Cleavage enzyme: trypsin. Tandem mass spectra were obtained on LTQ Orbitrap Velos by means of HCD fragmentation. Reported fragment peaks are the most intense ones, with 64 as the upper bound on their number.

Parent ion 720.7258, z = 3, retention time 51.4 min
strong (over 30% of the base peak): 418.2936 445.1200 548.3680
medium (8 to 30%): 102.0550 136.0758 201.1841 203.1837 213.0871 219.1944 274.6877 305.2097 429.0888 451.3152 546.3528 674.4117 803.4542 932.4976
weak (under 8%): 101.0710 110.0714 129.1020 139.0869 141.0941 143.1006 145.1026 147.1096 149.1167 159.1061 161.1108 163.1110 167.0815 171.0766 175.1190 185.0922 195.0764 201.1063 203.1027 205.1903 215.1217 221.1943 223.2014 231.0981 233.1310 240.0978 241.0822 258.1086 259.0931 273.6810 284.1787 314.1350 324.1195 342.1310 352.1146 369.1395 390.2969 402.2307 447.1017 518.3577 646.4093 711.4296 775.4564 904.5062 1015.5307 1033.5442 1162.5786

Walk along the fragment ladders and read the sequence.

At charge 3+, a precursor m/z of 720.7258 gives a neutral mass of 2159.156 Da.

y ladder (C-terminus first), start = water + proton (19.018):
y1 451.3152: +432.2974 = K(+304.21)
y2 548.3680: +97.0528 = P
y3 711.4296: +163.0616 = Y
Going from the last y ion to the whole peptide (MH+): 1448.73 = an open gap

b series, reading in from the N-terminus, initial value a proton (1.007):
b1 418.2936: +417.2863 = L/I with the terminal +304.21
b2 546.3528: +128.0592 = Q
b3 674.4117: +128.0589 = Q
b4 803.4542: +129.0425 = E
b5 932.4976: +129.0434 = E
b6 1033.5442: +101.0466 = T
b7 1162.5786: +129.0344 = E

Joining the ladders at b 1162.5786 and y 711.4296: 287.16 = an open gap

Combined: (itraq8)-LQQEETE(287.16 Da)YPK(itraq8). These steps give only the mass of each gap. L = Leu or Ile.

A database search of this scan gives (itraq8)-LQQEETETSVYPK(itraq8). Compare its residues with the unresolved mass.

287.16 = TSV (calculated 287.148)
The whole peptide comes to 2159.157 Da, against 2159.156 measured.

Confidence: 0.99
Annotation: 101.0710 imm. Q, 102.0550 imm. E, 136.0758 imm. Y, 203.1027 internal ET-CO, 213.0871 internal ET-H2O, 231.0981 internal ET, 240.0978 internal QE-H2O, 241.0822 internal EE-H2O, 258.1086 internal QE, 259.0931 internal EE, 274.6877 y2++, 305.2097 intact tag, 390.2969 a1, 418.2936 b1, 451.3152 y1, 518.3577 a2, 546.3528 b2, 548.3680 y2, 646.4093 a3, 674.4117 b3, 711.4296 y3, 775.4564 a4, 803.4542 b4, 904.5062 a5, 932.4976 b5, 1015.5307 b6-H2O, 1033.5442 b6, 1162.5786 b7